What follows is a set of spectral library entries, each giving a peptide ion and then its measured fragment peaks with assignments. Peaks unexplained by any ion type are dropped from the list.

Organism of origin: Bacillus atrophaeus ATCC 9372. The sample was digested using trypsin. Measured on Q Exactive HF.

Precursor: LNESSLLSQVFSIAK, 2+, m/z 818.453
    120.081 63 F immonium
    129.102 70 y1-H2O
    130.086 25 y1-NH3
    147.113 37 y1
    157.133 13 internal IA-CO
    185.126 14 internal IA
    199.180 28 internal LL-CO
    201.123 33 y2-NH3
    211.108 22 b2-NH3
    218.149 35 y2
    227.174 17 internal LL
    228.133 70 b2
    244.092 34 internal NE
    340.147 16 b3-NH3
    357.175 36 b3
    418.265 38 y4
    427.182 18 b4-NH3
    565.329 29 y5
    627.303 17 b6-NH3
    644.332 18 b6
    664.402 18 y6
    792.460 14 y7
    879.495 100 y8
    992.582 86 y9
    1105.663 33 y10
    1192.686 54 y11
    1279.714 49 y12
    1408.768 18 y13
Posterior probability: 0.99

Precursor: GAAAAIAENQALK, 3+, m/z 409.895
    86.097 100 L/I immonium
    101.071 16 a2
    102.055 15 E immonium
    129.066 11 b2
    129.102 29 y1-H2O
    130.086 19 y1-NH3
    147.112 21 y1
    200.102 12 b3
    214.118 9 internal AAA
    260.195 6 y2
    271.140 12 b4
    314.182 6 a5
    331.233 7 y3
    342.175 13 b5
    573.331 9 y5
    702.378 11 y6
    773.408 11 y7
Posterior probability: 0.99

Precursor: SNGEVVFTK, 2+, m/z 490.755
    72.081 41 V immonium
    74.061 12 T immonium
    84.045 14 E-H2O immonium
    84.081 100 K-NH3 immonium
    87.056 9 N immonium
    102.055 11 E immonium
    120.080 20 F immonium
    129.102 98 y1-H2O
    130.086 38 y1-NH3
    147.113 66 y1
    174.087 15 a2
    185.056 33 b2-NH3
    202.082 67 b2
    230.149 17 y2-H2O
    248.161 52 y2
    259.105 13 b3
    286.138 13 internal GEV
    371.118 30 b4-NH3
    385.210 15 internal GEVV
    395.228 69 y3
    494.298 45 y4
    593.366 57 y5
    779.434 52 y7
Posterior probability: 0.99

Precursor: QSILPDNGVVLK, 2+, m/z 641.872
    101.071 9 a1
    129.102 13 y1-H2O
    130.086 4 y1-NH3
    147.112 11 y1
    188.103 8 a2
    198.087 16 b2-H2O
    199.071 3 b2-NH3
    216.097 16 b2
    260.196 8 y2
    311.170 32 b3-H2O
    312.156 6 b3-NH3
    327.128 3 internal PDN
    329.181 28 b3
    359.263 8 y3
    421.243 19 y8++
    424.254 13 b4-H2O
    442.260 3 b4
    477.781 3 y9++
    483.220 12 internal PDNGV
    582.287 13 internal PDNGVV
    629.396 13 y6
    632.866 18 parent-H2O++
    744.420 7 y7
    841.476 100 y8
    906.464 5 b9-H2O
    954.562 22 y9
    1005.526 6 b10-H2O
    1067.639 9 y10
Posterior probability: 0.99

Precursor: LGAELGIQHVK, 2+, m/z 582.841
    84.045 6 E-H2O immonium
    84.081 26 K-NH3 immonium
    86.097 100 L/I immonium
    101.071 8 Q immonium
    102.055 7 E immonium
    110.072 17 H immonium
    129.066 13 internal GA
    129.102 41 y1-H2O
    130.087 9 y1-NH3
    143.118 9 a2
    147.112 25 y1
    171.112 52 b2
    201.086 23 internal AE
    215.138 6 internal EL-CO
    237.134 10 internal HV
    242.149 28 b3
    243.132 7 internal EL
    246.182 6 y2
    258.107 23 internal GAE
    343.198 8 a4
    371.191 31 b4
    383.238 19 y3
    436.226 8 internal GIQH
    453.262 9 y8-H2O++
    494.264 9 y4-NH3
    497.790 8 y9++
    511.298 12 y4
    526.302 7 y10++
    624.379 11 y5
    681.401 74 y6
    794.487 42 y7
    923.525 14 y8
    1051.590 11 y10
Posterior probability: 0.99

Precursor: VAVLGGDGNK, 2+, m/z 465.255
    72.081 100 V immonium
    84.081 41 K-NH3 immonium
    86.097 96 L/I immonium
    87.055 25 N immonium
    129.102 73 y1-H2O
    130.086 12 y1-NH3
    143.117 45 a2
    147.112 36 y1
    171.112 67 b2
    270.181 25 b3
    318.175 19 y3
    547.248 51 y6
    651.341 16 b8-H2O
    660.329 42 y7
Posterior probability: 0.99